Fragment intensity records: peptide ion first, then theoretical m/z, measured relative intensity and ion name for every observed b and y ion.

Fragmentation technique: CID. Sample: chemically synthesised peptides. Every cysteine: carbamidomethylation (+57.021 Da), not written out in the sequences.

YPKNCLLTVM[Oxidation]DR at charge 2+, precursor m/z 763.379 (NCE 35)
388.69:1.5% b6++;
389.22:7.4% b3+;
437.18:5.9% y3+;
503.26:2.9% b4+;
536.25:5.9% y4+;
633.32:100.0% y10++;
637.30:16.2% y5+;
663.29:2.9% b5+;
676.32:1.5% b11++;
681.85:32.3% y11++;
750.38:11.8% y6+;
776.38:4.4% b6+;
863.47:8.8% y7+;
889.46:10.3% b7+;
990.51:4.4% b8+;
1023.50:13.2% y8+;
1089.58:5.9% b9+;
1137.54:29.4% y9+;
1265.63:5.9% y10+;
1351.64:5.9% b11+

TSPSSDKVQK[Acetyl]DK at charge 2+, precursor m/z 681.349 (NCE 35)
432.25:3.0% y3+;
495.27:2.0% y8++;
538.78:2.0% y9++;
560.30:3.0% y4+;
575.23:1.0% b6+;
587.31:100.0% y10++;
608.30:2.0% b11++;
630.83:4.0% y11++;
659.37:10.0% y5+;
787.47:6.0% y6+;
802.39:2.0% b8+;
902.49:2.0% y7+;
930.45:2.0% b9+;
989.53:3.0% y8+;
1076.56:1.0% y9+;
1100.56:1.0% b10+;
1173.61:4.0% y10+;
1215.59:3.0% b11+

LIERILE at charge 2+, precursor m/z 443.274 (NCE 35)
148.06:15.0% y1+;
227.18:31.0% b2+;
261.14:11.0% y2+;
313.21:2.0% b5++;
330.19:1.0% y5++;
356.22:24.0% b3+;
369.75:12.0% b6++;
374.23:2.0% y3+;
386.73:3.0% y6++;
512.32:3.0% b4+;
530.33:7.0% y4+;
625.40:15.0% b5+;
659.37:100.0% y5+;
738.49:46.0% b6+;
772.46:4.0% y6+

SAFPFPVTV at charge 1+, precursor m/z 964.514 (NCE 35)
403.20:1.0% b4+;
415.26:38.0% y4+;
550.27:5.0% b5+;
562.32:2.0% y5+;
647.32:2.0% b6+;
659.38:100.0% y6+;
746.39:42.0% b7+;
806.44:30.0% y7+;
847.43:20.0% b8+

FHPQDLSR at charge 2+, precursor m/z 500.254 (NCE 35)
285.13:59.0% b2+;
358.19:2.0% y6++;
375.24:3.0% y3+;
426.72:3.0% y7++;
625.27:3.0% b5+;
715.37:100.0% y6+